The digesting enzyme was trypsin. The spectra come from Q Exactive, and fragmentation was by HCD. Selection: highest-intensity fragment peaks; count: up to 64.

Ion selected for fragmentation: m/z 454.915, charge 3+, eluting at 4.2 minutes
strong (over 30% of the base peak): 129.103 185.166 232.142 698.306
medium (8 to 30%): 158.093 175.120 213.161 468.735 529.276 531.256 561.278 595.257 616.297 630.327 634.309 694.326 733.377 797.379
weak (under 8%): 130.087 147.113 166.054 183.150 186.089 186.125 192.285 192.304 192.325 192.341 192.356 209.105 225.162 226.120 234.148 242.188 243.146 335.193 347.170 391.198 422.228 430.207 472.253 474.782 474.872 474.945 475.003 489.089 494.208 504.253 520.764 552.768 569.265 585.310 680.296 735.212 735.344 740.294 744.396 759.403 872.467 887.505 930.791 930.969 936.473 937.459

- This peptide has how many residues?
  The peptide is 13 residues long.

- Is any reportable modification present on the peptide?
  The answer is yes: oxidation on M10.

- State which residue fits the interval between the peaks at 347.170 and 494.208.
  The gap equals 147.038 and corresponds to methionine (M) with oxidation, which has a residue mass of 147.035.

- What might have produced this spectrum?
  {"IKNAGGKVTM[+15.9949]DGR": "secure"}

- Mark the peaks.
  * 175.120 = y1
* 232.142 = y2
* 347.170 = y3
* 494.208 = y4
* 595.257 = y5
* 694.326 = y6
* 936.473 = y9
* 468.735 = y9^2
* 504.253 = y10^2
* 561.278 = y11^2
* 242.188 = b2
* 158.093 = y1-NH3
* 430.207 = y4-CH4SO
* 531.256 = y5-CH4SO
* 630.327 = y6-CH4SO
* 872.467 = y9-CH4SO
* 472.253 = y10-CH4SO^2
* 529.276 = y11-CH4SO^2
* 552.768 = y11-NH3^2
* 225.162 = b2-NH3
* 186.089 = int. AGG
* 243.146 = int. GGK

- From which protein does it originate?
  Protein phosphatase 1G (PPM1G, O15355), residues 377 to 389.

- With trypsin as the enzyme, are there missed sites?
  2, namely after K2 and K7.

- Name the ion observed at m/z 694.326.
  The ion y6 gives the peak at m/z 694.326; it corresponds to the last 6 residues (VTMDGR), charge 1+.

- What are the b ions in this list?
  b2.